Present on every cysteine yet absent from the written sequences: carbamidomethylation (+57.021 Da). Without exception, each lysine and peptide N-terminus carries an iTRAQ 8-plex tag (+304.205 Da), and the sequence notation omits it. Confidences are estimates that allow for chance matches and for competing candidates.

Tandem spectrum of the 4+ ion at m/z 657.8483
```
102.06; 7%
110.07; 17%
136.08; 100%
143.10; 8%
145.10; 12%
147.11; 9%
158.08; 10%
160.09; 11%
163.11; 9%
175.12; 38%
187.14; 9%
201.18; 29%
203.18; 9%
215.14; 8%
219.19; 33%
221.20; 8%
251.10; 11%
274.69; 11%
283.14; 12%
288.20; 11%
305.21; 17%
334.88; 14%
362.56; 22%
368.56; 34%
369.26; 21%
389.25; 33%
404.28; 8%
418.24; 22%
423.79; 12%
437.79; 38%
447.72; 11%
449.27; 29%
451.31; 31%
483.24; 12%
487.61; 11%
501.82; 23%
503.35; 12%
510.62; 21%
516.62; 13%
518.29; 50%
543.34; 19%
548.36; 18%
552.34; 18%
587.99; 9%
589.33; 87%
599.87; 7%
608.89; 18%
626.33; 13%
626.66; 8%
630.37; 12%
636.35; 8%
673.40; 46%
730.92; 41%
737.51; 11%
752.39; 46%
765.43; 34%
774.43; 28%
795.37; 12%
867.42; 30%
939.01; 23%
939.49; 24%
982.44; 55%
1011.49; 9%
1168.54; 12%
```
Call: KHQTLEN[Deamidated]SVDDYAETIR 99%
Molecular formula: C99[13C]14H182N30[15N]2O39
Error: -0.4 ppm
Matched intensity: 70%
Cleavages seen: 16 of 16
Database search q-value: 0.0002
Protein match: Spectrin beta chain (C7M84_024728, A0A423U089)
Precursor neutral mass: 2627.364 Da
Interpreted peaks:
102.06	imm(E)
110.07	imm(H)
136.08	imm(Y)
175.12	y1
187.14	internal TL-28
215.14	internal TL
288.20	y2
305.21	cleaved tag
334.88	b3^3
368.56	b4^3
369.26	b1^2
389.25	y3
437.79	b2^2
449.27	b6^3
487.61	b7^3
501.82	b3^2
516.62	b8^3
518.29	y4
543.34	b4-18^2
552.34	b4^2
587.99	b10^3
589.33	y5
599.87	b5-18^2
608.89	b5^2
626.33	b11^3
673.40	b6^2
730.92	b7^2
737.51	b1
752.39	y6
765.43	b8-18^2
774.43	b8^2
867.42	y7
939.01	b11^2
982.44	y8
1168.54	y10

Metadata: Species: Penaeus vannamei. Conditions of this sample: material: hepatopancreas; treatment: white spot syndrome virus infection; time: 12 h post infection. Cleavage enzyme: trypsin. The mass spectrometer used for acquisition was Q Exactive HF.